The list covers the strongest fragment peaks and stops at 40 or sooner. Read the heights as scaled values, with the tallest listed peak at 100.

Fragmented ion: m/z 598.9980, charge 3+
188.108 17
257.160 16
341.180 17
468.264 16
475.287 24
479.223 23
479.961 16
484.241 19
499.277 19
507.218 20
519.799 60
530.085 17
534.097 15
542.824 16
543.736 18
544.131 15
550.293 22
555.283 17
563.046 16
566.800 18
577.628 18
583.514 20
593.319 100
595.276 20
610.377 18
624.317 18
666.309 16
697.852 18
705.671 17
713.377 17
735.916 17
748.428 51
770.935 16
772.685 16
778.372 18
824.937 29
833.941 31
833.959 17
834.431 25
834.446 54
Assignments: 475.287: y4 | 748.428: y7 +SSV | 833.941: y17²⁺ | 824.937: b17²⁺ | 593.319: prec-NH3³⁺ | 834.446: y17²⁺ 13C
Match: KSGGSAFGQVKSSVSQIK (60%)

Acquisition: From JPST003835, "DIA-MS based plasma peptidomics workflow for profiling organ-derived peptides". Taxon: Mus musculus. Sample details: material: muscle; extract: endogenous peptide extract. Digestion protocol: none (no protease). Tandem mass spectra were obtained on timsTOF HT.